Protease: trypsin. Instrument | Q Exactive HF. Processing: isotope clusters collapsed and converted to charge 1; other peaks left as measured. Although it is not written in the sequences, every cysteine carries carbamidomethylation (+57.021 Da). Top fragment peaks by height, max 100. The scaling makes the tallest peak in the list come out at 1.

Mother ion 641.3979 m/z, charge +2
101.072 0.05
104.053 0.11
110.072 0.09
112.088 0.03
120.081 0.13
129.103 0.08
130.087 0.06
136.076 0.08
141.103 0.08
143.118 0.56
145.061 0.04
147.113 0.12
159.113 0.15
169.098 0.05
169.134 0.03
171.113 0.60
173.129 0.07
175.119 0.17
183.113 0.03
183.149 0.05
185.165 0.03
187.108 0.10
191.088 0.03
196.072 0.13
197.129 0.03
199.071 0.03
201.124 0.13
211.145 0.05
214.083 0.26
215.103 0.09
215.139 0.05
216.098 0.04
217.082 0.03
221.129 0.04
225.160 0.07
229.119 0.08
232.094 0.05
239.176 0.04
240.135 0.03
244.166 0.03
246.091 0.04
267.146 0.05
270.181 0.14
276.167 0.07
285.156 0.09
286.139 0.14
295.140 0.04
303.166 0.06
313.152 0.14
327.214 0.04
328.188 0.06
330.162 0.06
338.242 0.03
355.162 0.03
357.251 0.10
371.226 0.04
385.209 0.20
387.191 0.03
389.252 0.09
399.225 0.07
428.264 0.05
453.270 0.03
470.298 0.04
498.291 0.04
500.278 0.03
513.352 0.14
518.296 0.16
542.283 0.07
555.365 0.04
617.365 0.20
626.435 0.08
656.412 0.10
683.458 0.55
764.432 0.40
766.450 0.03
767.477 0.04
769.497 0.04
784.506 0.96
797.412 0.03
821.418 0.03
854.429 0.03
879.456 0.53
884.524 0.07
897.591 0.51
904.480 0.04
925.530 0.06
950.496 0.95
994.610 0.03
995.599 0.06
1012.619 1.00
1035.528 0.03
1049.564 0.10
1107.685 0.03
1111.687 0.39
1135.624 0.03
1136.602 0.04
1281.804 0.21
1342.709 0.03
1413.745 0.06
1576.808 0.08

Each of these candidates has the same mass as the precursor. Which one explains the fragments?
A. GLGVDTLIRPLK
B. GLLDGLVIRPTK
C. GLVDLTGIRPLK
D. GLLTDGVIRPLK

Answer: C
b and y ions matched to peaks: 7 for A, 4 for B, 13 for C and 8 for D.

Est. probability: 0.99
Annotation: 112.088 imm R-NH3, 129.103 y1-H2O, 130.087 y1-NH3, 143.118 a2, 147.113 y1, 171.113 b2, 183.149 internal PL-CO, 187.108 internal VD-CO, 197.129 internal LT-H2O, 201.124 internal DL-CO, 211.145 internal PL, 215.103 internal VD, 215.139 internal LT, 229.119 internal DL, 270.181 b3, 327.214 internal GIR, 328.188 internal LVD, 357.251 y3, 385.209 b4, 387.191 internal DLTG, 428.264 internal TGIR, 470.298 a5, 498.291 b5, 513.352 y4, 626.435 y5, 683.458 y6, 767.477 y7-NH3, 784.506 y7, 897.591 y8, 994.610 y9-H2O, 995.599 y9-NH3, 1012.619 y9, 1111.687 y10